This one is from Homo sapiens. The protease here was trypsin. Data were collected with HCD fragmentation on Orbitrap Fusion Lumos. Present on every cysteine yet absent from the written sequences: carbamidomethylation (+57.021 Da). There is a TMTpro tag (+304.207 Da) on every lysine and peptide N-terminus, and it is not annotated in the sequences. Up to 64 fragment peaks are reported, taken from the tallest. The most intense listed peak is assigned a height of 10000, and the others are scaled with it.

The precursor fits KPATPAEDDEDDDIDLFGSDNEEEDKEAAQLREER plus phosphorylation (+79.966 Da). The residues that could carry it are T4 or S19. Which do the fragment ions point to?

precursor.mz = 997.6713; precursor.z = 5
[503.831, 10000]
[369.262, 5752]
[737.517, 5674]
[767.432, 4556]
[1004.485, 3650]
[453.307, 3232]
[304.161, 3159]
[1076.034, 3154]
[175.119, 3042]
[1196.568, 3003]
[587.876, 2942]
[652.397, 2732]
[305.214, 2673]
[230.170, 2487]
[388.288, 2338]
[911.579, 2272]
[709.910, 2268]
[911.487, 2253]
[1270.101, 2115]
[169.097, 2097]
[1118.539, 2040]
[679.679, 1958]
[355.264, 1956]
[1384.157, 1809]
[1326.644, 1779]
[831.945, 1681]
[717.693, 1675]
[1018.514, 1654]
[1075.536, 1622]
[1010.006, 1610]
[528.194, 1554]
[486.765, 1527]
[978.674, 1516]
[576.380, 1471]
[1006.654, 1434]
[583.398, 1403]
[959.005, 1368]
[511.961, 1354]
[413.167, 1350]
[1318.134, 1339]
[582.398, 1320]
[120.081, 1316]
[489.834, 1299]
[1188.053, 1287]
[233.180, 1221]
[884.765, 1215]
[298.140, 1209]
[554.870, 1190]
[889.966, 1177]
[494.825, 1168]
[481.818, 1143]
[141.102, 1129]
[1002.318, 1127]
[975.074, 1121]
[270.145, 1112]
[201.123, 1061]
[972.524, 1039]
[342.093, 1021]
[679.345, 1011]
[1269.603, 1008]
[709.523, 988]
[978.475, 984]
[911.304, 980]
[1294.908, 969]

KPATPAEDDEDDDIDLFGS[Phospho]DNEEEDKEAAQLREER, modified at S19. Supporting ion data: b4(2+) at 503.831, b6(2+) at 587.876 and b13(2+) at 1004.485. Fit: S19, not T4.

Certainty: 0.99
Peak annotations:
m/z 120.081: Imm-F
m/z 141.102: int(PA-CO)
m/z 169.097: int(PA)
m/z 175.119: y1
m/z 270.145: int(PAT)
m/z 298.140: int(PAE)
m/z 304.161: y2
m/z 305.214: tag ion
m/z 369.262: b1(2+)
m/z 413.167: int(PAED)
m/z 453.307: b3(2+)
m/z 486.765: y8(2+)
m/z 494.825: b4-H2O(2+)
m/z 503.831: b4(2+)
m/z 511.961: y10(3+)
m/z 528.194: int(PAEDD)
m/z 587.876: b6(2+)
m/z 652.397: b7(2+)
m/z 679.345: y14(3+)
m/z 679.679: y14(3+)+i
m/z 709.523: a1
m/z 709.910: b8(2+)
m/z 737.517: b1
m/z 831.945: b10(2+)
m/z 972.524: y8
m/z 1004.485: b13(2+)
m/z 1006.654: b4
m/z 1010.006: y14-NH3(2+)
m/z 1018.514: y14(2+)
m/z 1075.536: y15(2+)
m/z 1076.034: y15(2+)+i
m/z 1118.539: b15(2+)
m/z 1269.603: y19-H3PO4(2+)
m/z 1270.101: y19-H3PO4(2+)+i